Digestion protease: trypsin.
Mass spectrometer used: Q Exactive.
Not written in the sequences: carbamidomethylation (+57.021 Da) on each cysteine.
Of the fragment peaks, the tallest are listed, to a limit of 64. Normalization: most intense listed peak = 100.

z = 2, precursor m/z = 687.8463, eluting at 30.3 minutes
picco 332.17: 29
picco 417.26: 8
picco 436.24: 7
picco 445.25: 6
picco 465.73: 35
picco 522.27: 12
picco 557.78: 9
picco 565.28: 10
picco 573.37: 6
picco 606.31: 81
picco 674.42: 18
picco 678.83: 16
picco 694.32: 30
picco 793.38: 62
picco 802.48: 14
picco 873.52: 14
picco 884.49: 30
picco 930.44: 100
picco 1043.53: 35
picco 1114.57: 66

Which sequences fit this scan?
YPALHVEENFR [99%]

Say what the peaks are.
332.17 [b(3)], 417.26 [a(4)], 436.24 [y(3)], 445.25 [b(4)], 465.73 [y(7)^2], 522.27 [y(8)^2], 557.78 [y(9)^2], 565.28 [y(4)], 606.31 [y(10)^2], 678.83 [precursor-18^2], 694.32 [y(5)], 793.38 [y(6)], 930.44 [y(7)], 1043.53 [y(8)], 1114.57 [y(9)]

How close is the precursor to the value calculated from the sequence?
The calculated value is m/z 687.8437, and the resulting error is +3.8 ppm.

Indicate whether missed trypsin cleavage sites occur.
Zero missed sites.